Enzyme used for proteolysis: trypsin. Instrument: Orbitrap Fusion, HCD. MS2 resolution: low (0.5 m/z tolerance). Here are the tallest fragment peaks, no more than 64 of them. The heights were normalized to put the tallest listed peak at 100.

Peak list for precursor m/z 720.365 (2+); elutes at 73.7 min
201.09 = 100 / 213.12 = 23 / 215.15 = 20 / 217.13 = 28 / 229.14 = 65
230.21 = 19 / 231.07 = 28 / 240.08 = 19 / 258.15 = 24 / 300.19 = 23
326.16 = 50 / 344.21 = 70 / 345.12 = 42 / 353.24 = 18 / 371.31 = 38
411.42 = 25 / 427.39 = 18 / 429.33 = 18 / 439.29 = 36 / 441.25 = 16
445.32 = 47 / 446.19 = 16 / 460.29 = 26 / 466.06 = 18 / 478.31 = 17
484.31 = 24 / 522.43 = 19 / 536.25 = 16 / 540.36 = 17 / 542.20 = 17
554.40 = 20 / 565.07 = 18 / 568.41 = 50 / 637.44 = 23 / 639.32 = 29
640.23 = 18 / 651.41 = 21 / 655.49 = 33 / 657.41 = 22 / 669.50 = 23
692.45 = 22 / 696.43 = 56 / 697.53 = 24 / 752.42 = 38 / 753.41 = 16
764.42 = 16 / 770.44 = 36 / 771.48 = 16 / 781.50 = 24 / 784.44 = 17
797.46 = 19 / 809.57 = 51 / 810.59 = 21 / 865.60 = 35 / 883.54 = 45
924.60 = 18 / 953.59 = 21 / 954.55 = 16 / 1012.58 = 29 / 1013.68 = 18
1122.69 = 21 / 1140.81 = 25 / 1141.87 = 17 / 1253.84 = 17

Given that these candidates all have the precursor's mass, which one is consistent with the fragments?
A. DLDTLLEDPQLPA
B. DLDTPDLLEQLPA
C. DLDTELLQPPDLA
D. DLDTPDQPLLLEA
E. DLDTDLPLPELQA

DLDTPDLLEQLPA, candidate B. The number of matched b and y ions is 8 for A, 11 for B, 6 for C, 6 for D and 6 for E.

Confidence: firm
Peak annotations: 201.09 (a2) | 229.14 (b2) | 300.19 (y3) | 326.16 (b3-H2O) | 344.21 (b3) | 445.32 (b4) | 446.19 (b4 isotope) | 540.36 (y5-NH3) | 542.20 (b5) | 639.32 (b6-H2O) | 657.41 (b6) | 752.42 (b7-H2O) | 753.41 (b7-H2O isotope) | 770.44 (b7) | 771.48 (b7 isotope) | 865.60 (b8-H2O) | 883.54 (b8) | 1012.58 (b9) | 1013.68 (b9 isotope) | 1122.69 (b10-H2O) | 1253.84 (b11)